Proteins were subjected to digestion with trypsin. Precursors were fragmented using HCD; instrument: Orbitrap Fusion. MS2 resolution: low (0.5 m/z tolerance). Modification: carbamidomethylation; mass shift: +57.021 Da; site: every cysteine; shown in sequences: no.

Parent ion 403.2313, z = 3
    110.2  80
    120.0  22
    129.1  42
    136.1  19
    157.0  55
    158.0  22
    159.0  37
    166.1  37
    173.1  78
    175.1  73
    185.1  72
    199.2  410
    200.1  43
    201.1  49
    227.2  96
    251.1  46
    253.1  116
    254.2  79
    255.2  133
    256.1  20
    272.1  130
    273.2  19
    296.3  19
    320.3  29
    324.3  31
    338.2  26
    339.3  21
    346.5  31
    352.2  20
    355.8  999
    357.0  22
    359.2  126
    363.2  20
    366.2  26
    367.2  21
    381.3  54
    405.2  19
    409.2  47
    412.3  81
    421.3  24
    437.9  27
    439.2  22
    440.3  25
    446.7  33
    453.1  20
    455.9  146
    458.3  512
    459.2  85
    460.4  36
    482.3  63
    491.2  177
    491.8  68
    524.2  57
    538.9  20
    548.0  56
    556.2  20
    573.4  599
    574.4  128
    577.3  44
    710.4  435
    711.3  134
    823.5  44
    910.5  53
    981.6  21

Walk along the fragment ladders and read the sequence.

The precursor at m/z 403.2313, charge 3+, has a neutral mass of 1206.672 Da.

y-ion series, C-terminus onward, starting at 19.018 (water plus a proton):
y1 175.1: +156.1 = R
y2 272.1: +97.0 = P
y3 359.2: +87.1 = S
y4 458.3: +99.1 = V
y5 573.4: +115.1 = D
y6 710.4: +137.0 = H
y7 823.5: +113.1 = L/I
y8 910.5: +87.0 = S
y9 981.6: +71.1 = A
Remainder from the last y ion to MH+: 226.1 = maybe E + P, or L/I + L/I; order not shown

Together the steps give (226.1 Da)ASLHDVSPR, with each open stretch written as its mass. Read L as L or I.

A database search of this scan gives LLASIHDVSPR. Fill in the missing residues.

226.1 = LL (calculated 226.168)
Whole peptide: calculated 1206.672 Da, measured 1206.672.

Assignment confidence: 0.99
Fragment assignments: 110.2 -> immonium H, 175.1 -> y_1, 199.2 -> a_2, 227.2 -> b_2, 255.2 -> y_2-NH3, 272.1 -> y_2, 355.8 -> y_6++, 359.2 -> y_3, 412.3 -> y_7++, 440.3 -> y_4-H2O, 455.9 -> y_8++, 458.3 -> y_4, 459.2 -> y_4 isotope, 491.2 -> y_9++, 548.0 -> y_10++, 573.4 -> y_5, 574.4 -> y_5 isotope, 710.4 -> y_6, 711.3 -> y_6 isotope, 823.5 -> y_7, 910.5 -> y_8, 981.6 -> y_9